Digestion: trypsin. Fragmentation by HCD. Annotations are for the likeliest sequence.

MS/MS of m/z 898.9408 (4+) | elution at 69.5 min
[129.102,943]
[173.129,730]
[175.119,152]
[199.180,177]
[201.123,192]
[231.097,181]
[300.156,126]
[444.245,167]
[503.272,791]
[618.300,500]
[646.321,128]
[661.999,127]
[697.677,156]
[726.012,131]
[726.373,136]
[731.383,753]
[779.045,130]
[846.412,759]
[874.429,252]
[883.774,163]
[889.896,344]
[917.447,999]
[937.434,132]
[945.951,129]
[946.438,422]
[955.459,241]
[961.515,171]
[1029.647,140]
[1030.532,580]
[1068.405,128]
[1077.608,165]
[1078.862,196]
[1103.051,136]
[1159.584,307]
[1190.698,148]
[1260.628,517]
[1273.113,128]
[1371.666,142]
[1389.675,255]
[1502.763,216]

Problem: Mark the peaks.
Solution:
| m/z | ion |
|---|---|
| 175.119 | y1 +R |
| 503.272 | y4 +AAW |
| 618.300 | y5 +D |
| 731.383 | y6 +L |
| 846.412 | y7 +D |
| 917.447 | y8 +A |
| 1030.532 | y9 +L |
| 1159.584 | y10 +E |
| 1260.628 | y11 +T |
| 1389.675 | y12 +E |
| 1502.763 | y13 +L |
| 201.123 | b2 +SI |
| 444.245 | b4 +KD |
| 646.321 | b11(2+) |
| 889.896 | b15(2+) |
| 946.438 | b16(2+) +I |
| 697.677 | b18(3+) +KA |
| 1371.666 | y12-H2O |
| 937.434 | b16-H2O(2+) |
| 1273.113 | b22-H2O(2+) |
| 173.129 | a2 |
| 231.097 | internal ET |
| 300.156 | internal LAD |

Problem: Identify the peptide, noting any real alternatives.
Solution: SIKDSEKQC(+57.02)SKQEDDIKALETELADLDAAWR, secure

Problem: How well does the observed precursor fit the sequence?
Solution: The calculated value is m/z 898.9413, and the resulting error is -0.6 ppm.

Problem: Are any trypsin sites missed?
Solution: No cut occurred after K3, K7, K11 and K17, so the count is 4.

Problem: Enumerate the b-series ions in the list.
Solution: b2, b4, b11, b15, b16 and b18.